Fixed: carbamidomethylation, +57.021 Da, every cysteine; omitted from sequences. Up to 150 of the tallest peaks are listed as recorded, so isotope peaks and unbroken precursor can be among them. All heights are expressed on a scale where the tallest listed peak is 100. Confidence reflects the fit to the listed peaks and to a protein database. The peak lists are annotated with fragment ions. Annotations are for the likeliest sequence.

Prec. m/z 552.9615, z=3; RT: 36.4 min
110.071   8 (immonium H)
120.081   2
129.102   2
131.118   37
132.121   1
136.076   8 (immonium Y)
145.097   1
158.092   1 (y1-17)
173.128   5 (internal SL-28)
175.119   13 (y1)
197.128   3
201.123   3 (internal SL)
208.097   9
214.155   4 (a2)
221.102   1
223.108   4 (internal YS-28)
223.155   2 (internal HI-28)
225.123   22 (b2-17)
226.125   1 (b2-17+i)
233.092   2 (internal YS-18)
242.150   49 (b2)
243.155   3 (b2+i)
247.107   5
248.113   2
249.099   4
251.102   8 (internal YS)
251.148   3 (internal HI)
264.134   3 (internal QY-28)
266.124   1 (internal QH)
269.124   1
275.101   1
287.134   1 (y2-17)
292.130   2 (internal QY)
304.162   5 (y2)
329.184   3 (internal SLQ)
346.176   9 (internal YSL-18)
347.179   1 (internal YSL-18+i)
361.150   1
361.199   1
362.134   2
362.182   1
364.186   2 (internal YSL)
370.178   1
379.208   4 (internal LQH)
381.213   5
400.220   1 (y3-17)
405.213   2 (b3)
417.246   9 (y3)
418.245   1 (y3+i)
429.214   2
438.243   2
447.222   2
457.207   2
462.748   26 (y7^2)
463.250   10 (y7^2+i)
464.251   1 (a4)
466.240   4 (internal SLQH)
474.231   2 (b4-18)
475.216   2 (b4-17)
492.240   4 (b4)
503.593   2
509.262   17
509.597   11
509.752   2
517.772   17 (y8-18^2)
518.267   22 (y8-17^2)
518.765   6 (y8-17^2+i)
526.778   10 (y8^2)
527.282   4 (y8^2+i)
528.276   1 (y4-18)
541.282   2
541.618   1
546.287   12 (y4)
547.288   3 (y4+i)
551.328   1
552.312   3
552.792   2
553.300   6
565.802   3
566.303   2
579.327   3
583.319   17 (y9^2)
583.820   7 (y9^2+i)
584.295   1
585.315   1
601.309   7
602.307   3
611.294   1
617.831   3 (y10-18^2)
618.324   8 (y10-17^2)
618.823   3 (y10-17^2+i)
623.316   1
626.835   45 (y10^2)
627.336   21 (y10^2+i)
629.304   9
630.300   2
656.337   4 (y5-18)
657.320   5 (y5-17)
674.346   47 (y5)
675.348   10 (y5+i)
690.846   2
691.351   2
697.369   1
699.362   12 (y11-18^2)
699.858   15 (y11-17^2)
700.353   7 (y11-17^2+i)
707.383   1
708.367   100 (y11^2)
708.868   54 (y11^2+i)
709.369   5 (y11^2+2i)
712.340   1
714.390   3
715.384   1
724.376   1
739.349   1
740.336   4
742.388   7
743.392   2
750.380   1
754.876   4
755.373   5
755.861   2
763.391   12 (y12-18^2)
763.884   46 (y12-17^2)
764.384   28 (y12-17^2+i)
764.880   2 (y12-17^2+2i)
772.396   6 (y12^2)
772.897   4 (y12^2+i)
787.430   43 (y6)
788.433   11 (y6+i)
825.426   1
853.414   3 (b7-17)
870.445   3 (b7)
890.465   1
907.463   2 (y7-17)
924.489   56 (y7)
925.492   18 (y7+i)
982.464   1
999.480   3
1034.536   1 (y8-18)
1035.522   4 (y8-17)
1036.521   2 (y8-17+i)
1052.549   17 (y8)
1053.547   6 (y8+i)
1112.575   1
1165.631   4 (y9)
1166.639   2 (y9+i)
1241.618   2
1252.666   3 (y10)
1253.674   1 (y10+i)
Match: LQYSLQHIQELER
Confidence: 99%
Could also be: none
Modifications: none
Formula: C73H117N21O23
Bonds covered: 12 of 12
Residues whose order the peaks leave open: none

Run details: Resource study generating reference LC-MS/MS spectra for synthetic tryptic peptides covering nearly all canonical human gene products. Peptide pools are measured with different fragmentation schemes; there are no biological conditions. Sample conditions: run type: standard. MS/MS fragmentation: HCD. The sample consists of synthetic peptides.